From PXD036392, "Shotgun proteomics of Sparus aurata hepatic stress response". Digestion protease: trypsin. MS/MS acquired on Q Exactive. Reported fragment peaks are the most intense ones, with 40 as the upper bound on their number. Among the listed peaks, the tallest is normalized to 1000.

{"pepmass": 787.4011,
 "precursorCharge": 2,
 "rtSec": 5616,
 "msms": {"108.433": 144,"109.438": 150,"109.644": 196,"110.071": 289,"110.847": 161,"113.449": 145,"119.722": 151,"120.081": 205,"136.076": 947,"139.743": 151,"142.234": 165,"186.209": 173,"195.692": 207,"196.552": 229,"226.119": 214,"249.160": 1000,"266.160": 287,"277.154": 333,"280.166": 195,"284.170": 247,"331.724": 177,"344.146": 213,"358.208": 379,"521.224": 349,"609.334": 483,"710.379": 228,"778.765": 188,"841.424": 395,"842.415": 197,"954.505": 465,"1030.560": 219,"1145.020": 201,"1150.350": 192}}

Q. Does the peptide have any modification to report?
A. No, none.

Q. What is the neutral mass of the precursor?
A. M = (m/z − 1.00728) × 2 = 1572.788 Da.

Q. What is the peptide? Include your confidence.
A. YIEDVIMTPLDHK
Probability: 99%

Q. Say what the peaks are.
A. y2 at 284.17; y5 at 609.33; y6 at 710.38; y7 at 841.42; y8 at 954.51; b2 at 277.15; b4 at 521.22; y2-18 at 266.16; a2 at 249.16; internal-EDV at 344.15; Imm-H at 110.07; Imm-Y at 136.08

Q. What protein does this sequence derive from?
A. 6-pyruvoyl tetrahydrobiopterin synthase (PTS, A0A671V752), residues 82 to 94.